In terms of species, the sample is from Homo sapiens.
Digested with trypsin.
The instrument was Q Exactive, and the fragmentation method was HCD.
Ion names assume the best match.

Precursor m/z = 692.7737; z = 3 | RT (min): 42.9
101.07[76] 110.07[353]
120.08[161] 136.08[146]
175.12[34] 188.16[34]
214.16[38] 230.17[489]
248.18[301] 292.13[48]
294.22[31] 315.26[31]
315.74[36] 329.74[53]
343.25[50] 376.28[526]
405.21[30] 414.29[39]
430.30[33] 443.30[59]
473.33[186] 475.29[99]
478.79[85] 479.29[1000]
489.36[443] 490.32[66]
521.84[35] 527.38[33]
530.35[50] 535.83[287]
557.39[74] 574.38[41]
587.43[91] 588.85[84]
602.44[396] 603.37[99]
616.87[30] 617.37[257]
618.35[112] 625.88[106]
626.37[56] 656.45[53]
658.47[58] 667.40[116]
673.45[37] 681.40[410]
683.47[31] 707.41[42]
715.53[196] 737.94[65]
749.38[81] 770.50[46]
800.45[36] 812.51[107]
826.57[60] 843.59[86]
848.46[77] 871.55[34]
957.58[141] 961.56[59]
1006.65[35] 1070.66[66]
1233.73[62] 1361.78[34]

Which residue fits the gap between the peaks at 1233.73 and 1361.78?
The difference is 128.05, which corresponds to glutamine (Q), residue mass 128.06.

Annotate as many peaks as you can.
- y1 +K[TMT6plex], 376.28
- y2 +L, 489.36
- y3 +I, 602.44
- y4 +I, 715.53
- y5 +Q, 843.59
- y6 +Y, 1006.65
- b1 +[TMT6plex]-K[TMT6plex], 587.43
- b1++, 294.22
- b2 +A, 658.47
- b2++, 329.74
- b5 +PSD, 957.58
- b5++, 479.29
- b6 +L, 1070.66
- b6++, 535.83
- b7 +Y, 1233.73
- b7++, 617.37
- b8 +Q, 1361.78
- b8++, 681.40
- b9++ +I, 737.94
- y5-NH3, 826.57
- internal YQ, 292.13
- internal LYQ, 405.21
- Imm-Q, 101.07
- Imm-Y, 136.08
- intact tag, 230.17

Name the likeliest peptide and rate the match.
[TMT6plex]-K[TMT6plex]APSDLYQIILK[TMT6plex], probability 99%

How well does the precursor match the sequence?
The theoretical value, m/z 692.7727, yields a relative error of +1.4 ppm.

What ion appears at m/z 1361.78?
You are looking at b8 at m/z 1361.78, which corresponds to the first 8 residues (KAPSDLYQ), charge 1+.

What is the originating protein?
Calpain-1 catalytic subunit (CAPN1, P07384), residues 229 to 240.